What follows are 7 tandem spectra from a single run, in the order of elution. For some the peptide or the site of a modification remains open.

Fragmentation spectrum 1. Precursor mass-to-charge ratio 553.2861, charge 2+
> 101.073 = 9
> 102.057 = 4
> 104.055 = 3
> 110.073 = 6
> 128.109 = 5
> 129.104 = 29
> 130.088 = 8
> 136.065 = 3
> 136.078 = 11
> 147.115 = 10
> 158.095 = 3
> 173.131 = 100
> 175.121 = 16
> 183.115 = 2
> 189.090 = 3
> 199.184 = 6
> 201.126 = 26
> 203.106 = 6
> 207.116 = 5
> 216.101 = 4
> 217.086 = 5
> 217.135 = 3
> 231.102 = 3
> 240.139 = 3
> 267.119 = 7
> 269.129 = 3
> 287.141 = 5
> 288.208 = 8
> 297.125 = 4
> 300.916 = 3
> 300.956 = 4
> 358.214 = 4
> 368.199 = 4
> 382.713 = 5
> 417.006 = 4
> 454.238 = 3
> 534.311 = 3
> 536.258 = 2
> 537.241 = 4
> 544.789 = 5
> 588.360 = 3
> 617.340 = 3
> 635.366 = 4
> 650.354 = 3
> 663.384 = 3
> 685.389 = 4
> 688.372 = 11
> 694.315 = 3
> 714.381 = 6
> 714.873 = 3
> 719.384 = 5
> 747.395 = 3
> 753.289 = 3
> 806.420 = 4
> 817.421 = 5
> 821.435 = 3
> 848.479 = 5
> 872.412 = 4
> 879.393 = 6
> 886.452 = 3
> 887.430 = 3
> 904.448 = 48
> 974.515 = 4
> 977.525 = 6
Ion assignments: [(147.115, "y1 +K"), (617.340, "y5"), (688.372, "y6 +A"), (817.421, "y7 +E"), (904.448, "y8 +S"), (201.126, "b2 +TV"), (129.104, "y1-H2O"), (130.088, "y1-NH3"), (887.430, "y8-NH3"), (183.115, "b2-H2O"), (173.131, "a2"), (189.090, "internal-SE-CO"), (217.086, "internal-SE"), (102.057, "imm E")]
Assignment: TVSEANNELK via the M+1 peak
Assignment confidence: 0.75
Next best: another sequence or form (prob. 0.25)

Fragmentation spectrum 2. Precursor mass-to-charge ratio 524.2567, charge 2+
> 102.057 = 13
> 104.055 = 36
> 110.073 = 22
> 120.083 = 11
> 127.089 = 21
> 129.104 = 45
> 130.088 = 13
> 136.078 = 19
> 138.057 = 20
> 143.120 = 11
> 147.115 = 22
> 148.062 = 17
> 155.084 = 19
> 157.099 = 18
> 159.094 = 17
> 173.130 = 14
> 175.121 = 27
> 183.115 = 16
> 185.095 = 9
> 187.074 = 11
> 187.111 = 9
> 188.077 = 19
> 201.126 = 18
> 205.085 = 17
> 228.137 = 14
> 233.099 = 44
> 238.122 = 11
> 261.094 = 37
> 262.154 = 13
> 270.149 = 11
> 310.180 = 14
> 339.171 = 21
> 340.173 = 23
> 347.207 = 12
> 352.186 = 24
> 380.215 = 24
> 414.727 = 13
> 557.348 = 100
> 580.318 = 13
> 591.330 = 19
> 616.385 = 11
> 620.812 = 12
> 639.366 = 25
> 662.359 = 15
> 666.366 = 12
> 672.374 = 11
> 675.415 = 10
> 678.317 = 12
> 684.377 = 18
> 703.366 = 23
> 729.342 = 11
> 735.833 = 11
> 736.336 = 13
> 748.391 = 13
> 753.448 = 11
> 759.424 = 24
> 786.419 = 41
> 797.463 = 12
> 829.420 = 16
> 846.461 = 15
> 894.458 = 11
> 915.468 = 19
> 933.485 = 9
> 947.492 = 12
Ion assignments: [(175.121, "y1 +R"), (347.207, "y3 +AT"), (557.348, "y5 +PL"), (672.374, "y6 +D"), (786.419, "y7 +N"), (915.468, "y8 +E"), (261.094, "b2 +ME"), (233.099, "a2"), (102.057, "imm E"), (104.055, "imm M")]
Assignment: MENDPLATR via the M+1 peak
Assignment confidence: 0.99
Next best: -
Chemical formula: C42H71N13O16S
Monoisotopic mass: 1045.4862 Da
Backbone bonds with an ion: 6 of 8

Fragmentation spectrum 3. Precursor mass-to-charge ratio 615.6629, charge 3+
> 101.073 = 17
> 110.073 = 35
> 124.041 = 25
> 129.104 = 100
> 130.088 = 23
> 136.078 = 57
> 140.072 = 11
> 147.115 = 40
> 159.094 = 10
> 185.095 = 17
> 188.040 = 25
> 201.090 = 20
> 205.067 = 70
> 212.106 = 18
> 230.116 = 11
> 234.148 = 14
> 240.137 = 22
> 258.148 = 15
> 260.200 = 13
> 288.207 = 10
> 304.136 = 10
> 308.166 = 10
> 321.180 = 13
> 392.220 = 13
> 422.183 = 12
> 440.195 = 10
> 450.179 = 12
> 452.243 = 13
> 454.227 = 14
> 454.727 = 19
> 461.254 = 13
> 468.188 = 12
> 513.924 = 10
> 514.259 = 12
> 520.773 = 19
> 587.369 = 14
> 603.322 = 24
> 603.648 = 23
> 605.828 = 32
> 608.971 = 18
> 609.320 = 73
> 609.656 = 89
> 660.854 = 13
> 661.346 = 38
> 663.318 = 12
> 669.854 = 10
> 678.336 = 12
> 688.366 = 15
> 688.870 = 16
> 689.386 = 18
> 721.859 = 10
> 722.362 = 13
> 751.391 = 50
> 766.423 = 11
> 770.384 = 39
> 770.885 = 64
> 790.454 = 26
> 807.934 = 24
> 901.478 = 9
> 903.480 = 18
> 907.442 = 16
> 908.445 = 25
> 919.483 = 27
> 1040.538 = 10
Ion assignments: [(147.115, "y1 +K"), (234.148, "y2 +S"), (321.180, "y3 +S"), (392.220, "y4 +A"), (766.423, "y7 +QFV"), (903.480, "y8 +H"), (452.243, "y8++"), (1040.538, "y9 +H"), (520.773, "y9++"), (605.828, "y11++ +GL"), (669.854, "y12++ +Q"), (751.391, "y13++ +Y"), (807.934, "y14++ +I"), (230.116, "b2 +QT"), (129.104, "y1-H2O"), (130.088, "y1-NH3"), (660.854, "y12-H2O++"), (661.346, "y12-NH3++"), (212.106, "b2-H2O"), (101.073, "a1"), (609.320, "precursor-H2O+++"), (609.656, "precursor-NH3+++"), (240.137, "internal-VAS-H2O"), (258.148, "internal-VAS"), (110.073, "imm H"), (136.078, "imm Y")]
Assignment: QTIYQGLHHQFVASSK via the M+1 peak
Assignment confidence: 0.99
Next best: -
Chemical formula: C83H126N24O24
Monoisotopic mass: 1842.9377 Da
Backbone bonds with an ion: 11 of 15

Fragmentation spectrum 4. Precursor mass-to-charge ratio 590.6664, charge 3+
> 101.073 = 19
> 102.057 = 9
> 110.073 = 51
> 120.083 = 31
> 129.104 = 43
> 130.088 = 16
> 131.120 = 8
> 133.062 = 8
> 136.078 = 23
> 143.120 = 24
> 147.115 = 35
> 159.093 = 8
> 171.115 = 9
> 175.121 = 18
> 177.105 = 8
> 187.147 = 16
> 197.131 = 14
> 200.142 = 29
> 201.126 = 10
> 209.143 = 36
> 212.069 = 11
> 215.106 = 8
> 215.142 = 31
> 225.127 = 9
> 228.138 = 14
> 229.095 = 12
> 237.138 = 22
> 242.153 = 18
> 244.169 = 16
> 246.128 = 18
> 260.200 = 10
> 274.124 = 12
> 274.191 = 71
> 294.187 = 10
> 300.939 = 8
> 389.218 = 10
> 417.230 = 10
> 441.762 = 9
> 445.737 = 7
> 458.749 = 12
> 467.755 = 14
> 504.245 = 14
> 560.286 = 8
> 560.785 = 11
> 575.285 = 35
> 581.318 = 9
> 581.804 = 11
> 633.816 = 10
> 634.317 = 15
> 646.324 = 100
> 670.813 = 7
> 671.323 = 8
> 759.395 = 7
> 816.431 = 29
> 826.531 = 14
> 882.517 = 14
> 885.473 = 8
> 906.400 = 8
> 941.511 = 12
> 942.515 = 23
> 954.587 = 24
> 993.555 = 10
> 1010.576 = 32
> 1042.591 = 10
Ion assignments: [(175.121, "y1 +R"), (274.191, "y2 +V"), (389.218, "y3 +D"), (504.245, "y4 +D"), (575.285, "y5 +A"), (646.324, "y6 +A"), (816.431, "y8 +GI"), (882.517, "b8"), (441.762, "b8++"), (1010.576, "b10 +AG"), (993.555, "b10-NH3"), (242.153, "internal-AGI"), (101.073, "imm Q")]
Assignment: KIQIIDNGAGIAADDVR via the M+1 peak
Assignment confidence: 0.99
Next best: -
Chemical formula: C75H129N23O26
Monoisotopic mass: 1767.9479 Da
Backbone bonds with an ion: 9 of 16

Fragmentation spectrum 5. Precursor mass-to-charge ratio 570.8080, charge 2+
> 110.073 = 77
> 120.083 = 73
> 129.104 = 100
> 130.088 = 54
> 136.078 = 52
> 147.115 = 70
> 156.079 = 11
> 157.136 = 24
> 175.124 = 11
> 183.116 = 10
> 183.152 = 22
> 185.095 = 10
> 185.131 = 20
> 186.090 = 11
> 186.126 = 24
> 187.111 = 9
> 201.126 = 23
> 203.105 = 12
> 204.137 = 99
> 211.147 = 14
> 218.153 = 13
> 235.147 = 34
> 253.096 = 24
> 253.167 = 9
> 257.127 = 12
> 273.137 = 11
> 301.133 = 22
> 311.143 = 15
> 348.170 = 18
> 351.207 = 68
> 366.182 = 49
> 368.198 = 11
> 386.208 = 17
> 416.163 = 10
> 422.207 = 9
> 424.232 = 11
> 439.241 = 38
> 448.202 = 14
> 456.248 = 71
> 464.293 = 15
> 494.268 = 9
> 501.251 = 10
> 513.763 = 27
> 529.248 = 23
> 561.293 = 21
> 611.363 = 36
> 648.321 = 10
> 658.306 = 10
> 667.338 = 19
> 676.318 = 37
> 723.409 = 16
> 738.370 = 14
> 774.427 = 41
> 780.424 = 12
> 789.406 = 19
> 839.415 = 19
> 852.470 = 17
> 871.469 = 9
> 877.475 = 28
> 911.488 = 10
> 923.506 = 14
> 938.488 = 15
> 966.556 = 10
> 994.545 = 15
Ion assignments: [(147.115, "y1 +K"), (204.137, "y2 +G"), (351.207, "y3 +F"), (464.293, "y4 +I"), (611.363, "y5 +F"), (774.427, "y6 +Y"), (911.488, "y7 +H"), (456.248, "y7++"), (513.763, "y8++ +D"), (366.182, "b3 +LDH"), (529.248, "b4 +Y"), (676.318, "b5 +F"), (789.406, "b6 +I"), (129.104, "y1-H2O"), (130.088, "y1-NH3"), (186.126, "y2-H2O"), (187.111, "y2-NH3"), (348.170, "b3-H2O"), (658.306, "b5-H2O"), (201.126, "a2"), (501.251, "a4"), (648.321, "a5"), (253.096, "internal-DH"), (273.137, "internal-HY-CO"), (301.133, "internal-HY"), (311.143, "internal-YF"), (416.163, "internal-DHY"), (424.232, "internal-YFI"), (448.202, "internal-HYF"), (561.293, "internal-HYFI"), (110.073, "imm H"), (120.083, "imm F"), (136.078, "imm Y")]
Assignment: LDHYFIFGK via the M+1 peak
Assignment confidence: 0.99
Next best: -
Chemical formula: C57H78N12O13
Monoisotopic mass: 1138.5811 Da
Backbone bonds with an ion: 8 of 8

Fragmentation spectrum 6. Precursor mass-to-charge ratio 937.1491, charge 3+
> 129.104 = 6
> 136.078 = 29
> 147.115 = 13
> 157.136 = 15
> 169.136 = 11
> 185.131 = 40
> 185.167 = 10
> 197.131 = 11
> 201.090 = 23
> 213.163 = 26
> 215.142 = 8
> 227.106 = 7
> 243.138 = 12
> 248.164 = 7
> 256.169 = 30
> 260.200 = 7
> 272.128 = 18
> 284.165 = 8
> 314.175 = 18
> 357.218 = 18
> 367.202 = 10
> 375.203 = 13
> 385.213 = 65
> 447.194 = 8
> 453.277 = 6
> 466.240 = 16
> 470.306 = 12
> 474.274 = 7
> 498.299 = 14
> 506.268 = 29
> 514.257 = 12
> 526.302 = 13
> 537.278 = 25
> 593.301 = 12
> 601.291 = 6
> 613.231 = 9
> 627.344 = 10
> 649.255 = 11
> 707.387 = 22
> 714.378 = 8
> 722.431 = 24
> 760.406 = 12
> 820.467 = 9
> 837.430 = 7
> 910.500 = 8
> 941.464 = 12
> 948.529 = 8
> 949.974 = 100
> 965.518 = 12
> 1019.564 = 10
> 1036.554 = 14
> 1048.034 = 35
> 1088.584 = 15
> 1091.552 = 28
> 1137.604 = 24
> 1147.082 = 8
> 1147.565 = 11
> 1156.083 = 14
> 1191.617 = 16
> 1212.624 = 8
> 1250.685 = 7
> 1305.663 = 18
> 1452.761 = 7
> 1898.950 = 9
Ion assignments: [(147.115, "y1 +K"), (260.200, "y2 +I"), (526.302, "y4 +HE"), (722.431, "y6 +PV"), (965.518, "y8 +NE"), (1036.554, "y9 +A"), (1137.604, "y10 +T"), (1250.685, "y11 +I"), (1452.761, "y13 +SD"), (1898.950, "y17"), (949.974, "y17++"), (1048.034, "y19++ +PV"), (1091.552, "y20++ +S"), (1156.083, "y21++ +E"), (1212.624, "y22++ +I"), (185.131, "b2 +LA"), (256.169, "b3 +A"), (385.213, "b4 +E"), (498.299, "b5 +I"), (627.344, "b6 +E"), (714.378, "b7 +S"), (910.500, "b9 +PV"), (129.104, "y1-H2O"), (941.464, "y17-NH3++"), (1147.565, "y21-NH3++"), (367.202, "b4-H2O"), (157.136, "a2"), (357.218, "a4"), (470.306, "a5"), (169.136, "internal-PV-CO"), (197.131, "internal-PV"), (201.090, "internal-AE"), (215.142, "internal-IT"), (227.106, "internal-PE"), (243.138, "internal-EI"), (272.128, "internal-AAE"), (284.165, "internal-SPV"), (314.175, "internal-AEI"), (447.194, "internal-PEGY"), (649.255, "internal-PEGYSD"), (136.078, "imm Y")]
Assignment: LAAEIESPVPEGYSDITANEPVHEIK via the M+1 peak
Assignment confidence: 0.99
Next best: -
Chemical formula: C124H194N30O44
Monoisotopic mass: 2807.3865 Da
Backbone bonds with an ion: 16 of 25

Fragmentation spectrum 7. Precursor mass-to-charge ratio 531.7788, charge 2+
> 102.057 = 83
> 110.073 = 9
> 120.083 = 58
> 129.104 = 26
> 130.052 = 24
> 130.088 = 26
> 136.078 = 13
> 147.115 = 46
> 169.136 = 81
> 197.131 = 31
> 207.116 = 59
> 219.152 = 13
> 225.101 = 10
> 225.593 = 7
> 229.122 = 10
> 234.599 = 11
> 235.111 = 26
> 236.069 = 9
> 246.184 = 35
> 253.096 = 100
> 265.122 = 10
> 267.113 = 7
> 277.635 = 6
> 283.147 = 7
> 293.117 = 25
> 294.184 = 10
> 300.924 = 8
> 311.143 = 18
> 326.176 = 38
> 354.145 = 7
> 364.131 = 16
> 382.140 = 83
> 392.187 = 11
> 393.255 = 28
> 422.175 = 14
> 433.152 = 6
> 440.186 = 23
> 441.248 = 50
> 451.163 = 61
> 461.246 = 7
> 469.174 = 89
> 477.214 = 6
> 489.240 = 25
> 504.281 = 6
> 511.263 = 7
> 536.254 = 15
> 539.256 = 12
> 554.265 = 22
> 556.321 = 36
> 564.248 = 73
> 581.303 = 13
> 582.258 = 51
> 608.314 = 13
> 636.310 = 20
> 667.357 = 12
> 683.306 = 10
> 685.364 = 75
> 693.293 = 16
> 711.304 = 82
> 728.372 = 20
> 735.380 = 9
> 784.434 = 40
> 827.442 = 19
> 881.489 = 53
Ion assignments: [(147.115, "y1 +K"), (294.184, "y2 +F"), (581.303, "y5 +TGE"), (728.372, "y6 +F"), (827.442, "y7 +V"), (235.111, "b2 +SF"), (129.104, "y1-H2O"), (130.088, "y1-NH3"), (207.116, "a2"), (102.057, "imm E"), (120.083, "imm F")]
Assignment: SFVFTGEFK via the M+1 peak
Assignment confidence: 0.85
Next best: another sequence or form (prob. 0.15)
Chemical formula: C52H72N10O14
Monoisotopic mass: 1060.5229 Da
Backbone bonds with an ion: 5 of 8

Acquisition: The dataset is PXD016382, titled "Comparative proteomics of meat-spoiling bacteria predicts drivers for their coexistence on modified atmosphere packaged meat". Sample conditions: material: bacterial cells; medium: meat simulation medium; time: exponential growth phase. Protein digestion was performed with trypsin. Note that the data were acquired on Q Exactive HF-X with HCD fragmentation.